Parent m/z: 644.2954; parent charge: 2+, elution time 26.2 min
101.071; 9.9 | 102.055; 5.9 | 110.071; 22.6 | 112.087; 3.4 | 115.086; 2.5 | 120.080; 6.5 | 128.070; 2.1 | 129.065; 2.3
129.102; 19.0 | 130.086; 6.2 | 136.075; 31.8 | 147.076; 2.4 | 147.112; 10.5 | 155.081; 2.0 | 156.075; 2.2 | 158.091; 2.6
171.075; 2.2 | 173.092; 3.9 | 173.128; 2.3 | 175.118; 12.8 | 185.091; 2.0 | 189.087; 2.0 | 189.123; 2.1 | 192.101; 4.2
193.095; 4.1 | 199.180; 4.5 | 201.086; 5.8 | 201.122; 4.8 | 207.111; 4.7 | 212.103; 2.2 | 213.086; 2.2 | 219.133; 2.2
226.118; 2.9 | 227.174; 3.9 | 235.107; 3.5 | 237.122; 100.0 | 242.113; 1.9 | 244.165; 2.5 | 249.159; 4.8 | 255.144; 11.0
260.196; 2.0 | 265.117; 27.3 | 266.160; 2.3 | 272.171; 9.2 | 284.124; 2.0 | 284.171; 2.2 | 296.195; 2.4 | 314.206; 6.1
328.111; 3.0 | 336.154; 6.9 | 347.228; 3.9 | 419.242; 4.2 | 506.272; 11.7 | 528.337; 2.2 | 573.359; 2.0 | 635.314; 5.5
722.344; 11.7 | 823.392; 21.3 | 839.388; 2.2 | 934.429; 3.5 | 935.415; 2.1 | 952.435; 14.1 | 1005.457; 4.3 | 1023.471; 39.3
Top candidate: TYAETSESFPR, probability 99%
Modified residues: none
Calculated mass: 1286.5779 Da
Precursor mass error: -1.3 ppm
Explained intensity: 69%
Bond coverage: 9 of 10
From protein: Probable transcriptional regulatory protein STB4 (STB4, P50104)
Location: 139-149
Protein's organism: Saccharomyces cerevisiae
Measured neutral mass: 1286.576 Da
Order not fixed by the main ion series: T1-Y2
Peak labels: 102.055 -> imm(E), 112.087 -> imm(R-NH3), 120.080 -> imm(F), 136.075 -> imm(Y), 158.091 -> y1-NH3, 171.075 -> internal TS-H2O, 173.092 -> internal AE-CO, 175.118 -> y1, 189.087 -> internal TS, 201.086 -> internal AE, 207.111 -> internal YA-CO, 235.107 -> internal YA, 237.122 -> a2, 255.144 -> y2-NH3, 265.117 -> b2, 272.171 -> y2, 336.154 -> b3, 419.242 -> y3, 506.272 -> y4, 635.314 -> y5, 722.344 -> y6, 823.392 -> y7, 934.429 -> y8-H2O, 935.415 -> y8-NH3, 952.435 -> y8, 1005.457 -> y9-H2O, 1023.471 -> y9

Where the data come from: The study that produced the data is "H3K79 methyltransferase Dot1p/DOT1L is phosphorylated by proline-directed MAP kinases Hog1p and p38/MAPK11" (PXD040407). Sample origin: Saccharomyces cerevisiae. Sample conditions: material: purified Dot1p protein (gel band). The digesting enzyme was trypsin. The experiment used Q Exactive HF as its mass spectrometer.